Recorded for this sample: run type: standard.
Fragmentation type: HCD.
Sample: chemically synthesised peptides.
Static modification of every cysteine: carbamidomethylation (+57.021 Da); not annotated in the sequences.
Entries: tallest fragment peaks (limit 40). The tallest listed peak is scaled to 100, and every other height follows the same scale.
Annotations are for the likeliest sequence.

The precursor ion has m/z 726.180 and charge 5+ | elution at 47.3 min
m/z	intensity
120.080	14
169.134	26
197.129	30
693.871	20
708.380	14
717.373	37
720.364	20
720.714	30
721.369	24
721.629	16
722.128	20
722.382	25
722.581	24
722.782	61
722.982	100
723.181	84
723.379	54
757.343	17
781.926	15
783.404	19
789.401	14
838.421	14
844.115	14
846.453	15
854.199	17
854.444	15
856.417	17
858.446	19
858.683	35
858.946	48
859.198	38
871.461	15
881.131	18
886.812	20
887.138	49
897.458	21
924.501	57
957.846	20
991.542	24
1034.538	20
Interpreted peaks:
a2	169.134
b2	197.129
p-H2O^5	722.581
p-NH3^5	722.782
p-NH3^5 isotope	722.982
p-NH3^5 2nd isotope	723.181
p-NH3^5 3rd isotope	723.379
b7	757.343
y12^2	781.926
y20^3	844.115
b8	856.417
y21^3	886.812
y22^3	924.501
Best match: PVNSEETVLQALHQYNLQYHPLILECKYVK
Confidence in the match: low
Also possible: none found